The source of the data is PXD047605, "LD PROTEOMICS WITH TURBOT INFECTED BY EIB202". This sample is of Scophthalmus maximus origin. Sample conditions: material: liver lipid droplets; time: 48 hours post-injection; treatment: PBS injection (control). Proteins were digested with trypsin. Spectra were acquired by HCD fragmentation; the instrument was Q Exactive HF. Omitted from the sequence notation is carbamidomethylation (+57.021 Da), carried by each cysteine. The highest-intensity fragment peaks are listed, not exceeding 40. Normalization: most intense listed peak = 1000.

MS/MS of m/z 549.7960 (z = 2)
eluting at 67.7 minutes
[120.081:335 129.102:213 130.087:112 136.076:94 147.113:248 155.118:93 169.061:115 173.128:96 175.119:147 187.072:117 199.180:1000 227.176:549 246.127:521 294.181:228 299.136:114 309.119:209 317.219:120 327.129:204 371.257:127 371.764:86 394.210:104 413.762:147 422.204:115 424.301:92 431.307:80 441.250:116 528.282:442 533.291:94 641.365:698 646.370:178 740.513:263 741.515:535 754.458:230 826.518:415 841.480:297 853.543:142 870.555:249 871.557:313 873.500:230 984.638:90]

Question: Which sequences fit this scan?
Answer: EGASLLSFFK [0.99]

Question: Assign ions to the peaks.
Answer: y5 at 641.365, y4 at 528.282, imm(F) at 120.081, y7 at 841.480, y1 at 147.113, y2 at 294.181, y1-H2O at 129.102, b4-H2O at 327.129, b2 at 187.072, y3 at 441.250, b2-H2O at 169.061, y1-NH3 at 130.087

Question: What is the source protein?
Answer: Uncharacterized protein (F2P81_009133, A0A6A4T0W7), residues 191 to 200; it is shared, with other genes numbering 1.